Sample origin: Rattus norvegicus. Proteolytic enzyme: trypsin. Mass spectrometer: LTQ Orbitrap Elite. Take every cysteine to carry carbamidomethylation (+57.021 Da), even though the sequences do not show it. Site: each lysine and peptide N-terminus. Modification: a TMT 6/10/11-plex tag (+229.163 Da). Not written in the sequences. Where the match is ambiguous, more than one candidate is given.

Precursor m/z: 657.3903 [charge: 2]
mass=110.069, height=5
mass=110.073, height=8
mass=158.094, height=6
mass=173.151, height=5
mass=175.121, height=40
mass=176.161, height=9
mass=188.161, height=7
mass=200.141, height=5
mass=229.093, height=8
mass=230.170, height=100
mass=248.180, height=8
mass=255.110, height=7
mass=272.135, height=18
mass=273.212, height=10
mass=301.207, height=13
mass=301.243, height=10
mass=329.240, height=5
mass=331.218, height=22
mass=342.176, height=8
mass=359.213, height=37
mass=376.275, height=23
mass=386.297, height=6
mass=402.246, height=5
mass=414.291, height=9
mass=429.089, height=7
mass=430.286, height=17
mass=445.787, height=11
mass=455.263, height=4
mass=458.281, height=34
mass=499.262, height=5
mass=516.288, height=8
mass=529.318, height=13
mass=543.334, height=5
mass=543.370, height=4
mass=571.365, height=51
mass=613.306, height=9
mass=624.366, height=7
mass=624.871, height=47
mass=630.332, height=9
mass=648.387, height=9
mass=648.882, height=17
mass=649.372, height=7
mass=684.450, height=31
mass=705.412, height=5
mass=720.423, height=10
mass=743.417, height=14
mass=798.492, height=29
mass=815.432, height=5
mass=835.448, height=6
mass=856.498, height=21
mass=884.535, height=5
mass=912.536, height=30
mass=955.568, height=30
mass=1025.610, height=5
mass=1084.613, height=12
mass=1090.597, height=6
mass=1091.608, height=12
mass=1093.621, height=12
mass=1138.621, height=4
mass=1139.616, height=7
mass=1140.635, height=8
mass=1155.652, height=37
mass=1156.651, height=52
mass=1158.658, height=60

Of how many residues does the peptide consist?
Residues: 9.

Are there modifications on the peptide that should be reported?
Negative.

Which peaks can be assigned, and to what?
158.094 → y1-17
175.121 → y1
229.093 → int. NN
230.170 → intact tag
272.135 → y2-17
331.218 → a1
342.176 → int. INN
359.213 → b1
402.246 → y3
430.286 → a2
455.263 → int. LINN
458.281 → b2
499.262 → y4-17
516.288 → y4
543.370 → a3
571.365 → b3
613.306 → y5-17
630.332 → y5
648.387 → parent-18^2
648.882 → parent-17^2
684.450 → b4
743.417 → y6
798.492 → b5
856.498 → y7
884.535 → a6
912.536 → b6
955.568 → y8
1025.610 → b7

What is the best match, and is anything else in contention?
EVLINNINR
Confidence: 99%

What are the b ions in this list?
b1, b2, b3, b4, b5, b6 and b7.